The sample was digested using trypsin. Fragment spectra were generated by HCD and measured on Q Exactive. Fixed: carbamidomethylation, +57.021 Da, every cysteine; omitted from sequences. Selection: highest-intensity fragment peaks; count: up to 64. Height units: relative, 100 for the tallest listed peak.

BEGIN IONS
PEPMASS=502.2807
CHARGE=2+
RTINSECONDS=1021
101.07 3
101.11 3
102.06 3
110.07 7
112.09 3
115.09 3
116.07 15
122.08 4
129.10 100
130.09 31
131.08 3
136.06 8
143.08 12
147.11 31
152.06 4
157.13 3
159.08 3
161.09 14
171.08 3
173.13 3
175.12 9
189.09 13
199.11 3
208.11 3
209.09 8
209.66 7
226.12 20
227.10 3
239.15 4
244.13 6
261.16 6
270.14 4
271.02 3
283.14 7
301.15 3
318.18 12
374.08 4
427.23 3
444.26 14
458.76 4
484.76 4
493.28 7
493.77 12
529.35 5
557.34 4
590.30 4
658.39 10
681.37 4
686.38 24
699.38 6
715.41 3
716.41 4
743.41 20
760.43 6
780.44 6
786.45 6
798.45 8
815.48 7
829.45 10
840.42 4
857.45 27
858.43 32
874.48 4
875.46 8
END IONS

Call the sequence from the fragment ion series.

Precursor m/z 502.2807, charge 2+, neutral mass 1002.547 Da.

Reading from the C-terminal end, the y series starts at water plus a proton (19.018):
y1 147.11: +128.09 = K
y2 261.16: +114.05 = N
y3 318.18: +57.02 = G
y ion 716.41: +398.23 = a gap of unknown composition
y ion 815.48: +99.07 = V
Mass difference, last y ion to MH+: 188.07 = a gap, perhaps G + M, or S + T

b series, reading in from the N-terminus, initial value a proton (1.007):
b2 189.09: +188.08 = a gap, perhaps S + T
b4 444.26: +255.17 = a gap, perhaps R + V
b5 557.34: +113.08 = L/I
b6 686.38: +129.04 = E
b7 743.41: +57.03 = G
b8 857.45: +114.04 = N
End of the b ladder to MH+ - H2O: 128.09 = K

The complement of y 716.41 lies 156.11 from b 444.26: R

Result: [188.08 Da]VRLEGNK, incomplete where a mass is shown. L stands for leucine or isoleucine, which have the same mass.

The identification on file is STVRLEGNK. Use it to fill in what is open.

188.08: ST, 188.080 by calculation
Total: 1002.546 Da calculated, 1002.547 Da from the precursor.

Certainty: 0.99
Assigned peaks:
147.11  y(1)
261.16  y(2)
318.18  y(3)
716.41  y(6)
815.48  y(7)
458.76  y(8)^2
189.09  b(2)
444.26  b(4)
557.34  b(5)
686.38  b(6)
743.41  b(7)
857.45  b(8)
129.10  y(1)-H2O
130.09  y(1)-NH3
244.13  y(2)-NH3
301.15  y(3)-NH3
699.38  y(6)-NH3
798.45  y(7)-NH3
171.08  b(2)-H2O
270.14  b(3)-H2O
427.23  b(4)-NH3
840.42  b(8)-NH3
161.09  a(2)
529.35  a(5)
658.39  a(6)
715.41  a(7)
829.45  a(8)
493.28  precursor-H2O^2
493.77  precursor-NH3^2
101.11  immonium K
102.06  immonium E
112.09  immonium R-NH3